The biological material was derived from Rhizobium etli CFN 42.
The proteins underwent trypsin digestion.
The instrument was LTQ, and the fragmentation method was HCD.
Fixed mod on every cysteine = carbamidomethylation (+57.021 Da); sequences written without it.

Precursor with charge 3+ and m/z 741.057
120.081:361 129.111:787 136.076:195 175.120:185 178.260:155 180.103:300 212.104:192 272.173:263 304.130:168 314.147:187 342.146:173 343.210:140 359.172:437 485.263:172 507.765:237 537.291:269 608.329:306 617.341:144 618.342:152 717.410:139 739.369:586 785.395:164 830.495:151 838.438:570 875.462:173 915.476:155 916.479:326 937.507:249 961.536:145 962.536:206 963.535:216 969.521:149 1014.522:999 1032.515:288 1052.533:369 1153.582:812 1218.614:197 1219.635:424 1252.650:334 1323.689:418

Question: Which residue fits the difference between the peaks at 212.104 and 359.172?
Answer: Here the gap is 147.068, a match for phenylalanine (F) with its residue mass of 147.068.

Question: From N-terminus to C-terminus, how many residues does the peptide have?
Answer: 22 residues long.

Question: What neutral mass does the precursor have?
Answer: Take the m/z, subtract 1.00728, multiply what remains by 3, and you get 2220.149 Da.

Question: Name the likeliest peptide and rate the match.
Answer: NPFINAGAIAVTDVVMAGHAPR
Confidence: 0.99

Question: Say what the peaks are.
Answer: [(120.081, "imm F"), (175.120, "y(1)"), (212.104, "b(2)"), (272.173, "y(2)"), (314.147, "internal-NAGA"), (342.146, "b(3)-NH3"), (343.210, "y(3)"), (359.172, "b(3)"), (537.291, "y(5)"), (608.329, "y(6)"), (739.369, "y(7)"), (785.395, "b(8)"), (838.438, "y(8)"), (875.462, "y(18)²⁺"), (937.507, "y(9)"), (969.521, "b(10)"), (1052.533, "y(10)"), (1153.582, "y(11)"), (1252.650, "y(12)"), (1323.689, "y(13)")]

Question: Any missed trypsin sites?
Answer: The peptide contains none.

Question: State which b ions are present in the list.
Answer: b2, b3, b8 and b10.